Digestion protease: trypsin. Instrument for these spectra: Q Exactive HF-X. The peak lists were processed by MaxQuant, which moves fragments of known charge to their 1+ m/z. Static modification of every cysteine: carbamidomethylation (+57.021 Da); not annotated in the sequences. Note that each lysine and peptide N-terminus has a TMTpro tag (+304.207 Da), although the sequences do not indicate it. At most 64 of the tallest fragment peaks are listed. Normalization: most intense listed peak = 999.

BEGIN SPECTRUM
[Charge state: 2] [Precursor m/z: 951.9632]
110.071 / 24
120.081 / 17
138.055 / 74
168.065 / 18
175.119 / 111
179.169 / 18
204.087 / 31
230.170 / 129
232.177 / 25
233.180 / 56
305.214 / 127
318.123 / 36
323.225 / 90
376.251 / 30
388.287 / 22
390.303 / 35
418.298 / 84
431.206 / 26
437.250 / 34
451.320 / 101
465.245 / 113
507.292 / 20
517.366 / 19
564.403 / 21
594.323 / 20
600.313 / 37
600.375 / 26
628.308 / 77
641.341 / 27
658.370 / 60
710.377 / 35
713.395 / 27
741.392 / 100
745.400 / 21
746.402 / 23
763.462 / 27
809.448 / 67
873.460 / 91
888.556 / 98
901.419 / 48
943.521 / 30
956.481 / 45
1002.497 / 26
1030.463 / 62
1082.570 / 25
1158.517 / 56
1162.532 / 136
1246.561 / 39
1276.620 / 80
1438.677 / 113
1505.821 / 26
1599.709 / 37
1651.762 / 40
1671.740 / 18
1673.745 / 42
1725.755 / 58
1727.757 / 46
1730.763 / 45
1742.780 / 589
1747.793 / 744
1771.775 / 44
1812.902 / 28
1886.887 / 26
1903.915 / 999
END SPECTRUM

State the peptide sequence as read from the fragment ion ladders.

Precursor at m/z 951.9632 and 2+, hence neutral mass 1901.912 Da.

y ladder (C-terminus first), start = water + proton (19.018):
y1 175.119: +156.101 = R
y 658.370: +483.251 = an unassigned stretch
y 745.400: +87.030 = S
y 873.460: +128.060 = Q
y 1002.497: +129.037 = E
y 1162.532: +160.035 = C(+57.02)
y 1438.677: +276.145 = a gap consistent with L/I + Y
Mass difference, last y ion to MH+: 464.24 = C(+57.02) with the terminal +304.21

In the b series, reading runs from the N-terminus and begins at a proton (1.007):
b1 465.245: +464.238 = C(+57.02) with the terminal +304.21
b2 628.308: +163.063 = Y
b3 741.392: +113.084 = L/I
b4 901.419: +160.027 = C(+57.02)
b5 1030.463: +129.044 = E
b6 1158.517: +128.054 = Q

Partial sequence: CYLCEQS<483.251>R. L is written for L/I.

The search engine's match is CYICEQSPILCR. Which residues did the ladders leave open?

The gap of 483.251 is PILC[Carbamidomethyl], calculated 483.252.
The peptide's calculated mass is 1901.912 Da.

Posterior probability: 0.99
Assignments: 175.119 is y(1); 658.370 is y(5); 745.400 is y(6); 873.460 is y(7); 1002.497 is y(8); 1162.532 is y(9); 1438.677 is y(11); 465.245 is b(1); 628.308 is b(2); 741.392 is b(3); 901.419 is b(4); 1030.463 is b(5); 1158.517 is b(6); 318.123 is y(2)-NH3; 431.206 is y(3)-NH3; 641.341 is y(5)-NH3; 437.250 is a(1); 600.313 is a(2); 713.395 is a(3); 305.214 is intact tag